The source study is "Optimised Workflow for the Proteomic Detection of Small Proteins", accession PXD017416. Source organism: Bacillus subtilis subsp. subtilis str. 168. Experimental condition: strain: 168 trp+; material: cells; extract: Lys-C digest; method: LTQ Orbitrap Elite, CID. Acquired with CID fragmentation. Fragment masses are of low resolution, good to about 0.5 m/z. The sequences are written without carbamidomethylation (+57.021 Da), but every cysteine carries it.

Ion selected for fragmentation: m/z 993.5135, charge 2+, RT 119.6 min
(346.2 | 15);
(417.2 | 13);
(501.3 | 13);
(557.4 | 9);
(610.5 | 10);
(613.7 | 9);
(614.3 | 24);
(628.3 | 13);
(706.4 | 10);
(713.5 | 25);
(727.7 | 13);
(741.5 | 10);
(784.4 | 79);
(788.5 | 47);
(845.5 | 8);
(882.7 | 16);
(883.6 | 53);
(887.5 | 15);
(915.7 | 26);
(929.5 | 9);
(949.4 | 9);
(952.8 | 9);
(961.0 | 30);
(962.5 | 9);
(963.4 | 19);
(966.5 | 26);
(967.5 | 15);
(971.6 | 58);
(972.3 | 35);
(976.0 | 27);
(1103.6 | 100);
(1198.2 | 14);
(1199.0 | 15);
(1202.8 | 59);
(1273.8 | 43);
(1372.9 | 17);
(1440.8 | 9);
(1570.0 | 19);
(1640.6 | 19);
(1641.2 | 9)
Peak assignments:
346.2,y3
417.2,y4
788.5,y7
887.5,y8
1103.6,y10
1202.8,y11
1273.8,y12
1372.9,y13
915.7,y18^2+
501.3,b5
614.3,b6
713.5,b7
784.4,b8
883.6,b9
1440.8,b14
1570.0,b15
966.5,b10-H2O
967.5,b10-H2O M+1
Sequence: [Carbamyl]-LSGAEIVAVTDVNQEAAQK (confidence 90%)
Modifications: carbamylation on the N-terminus
Formula: C83H140N24O32
Calculated mass: 1985.0065 Da
Precursor mass error: +3.0 ppm
Explained intensity: 63%
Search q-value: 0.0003
Residues the ladder does not order: S2-E5, T10-D11, N13-Q14, A17-K19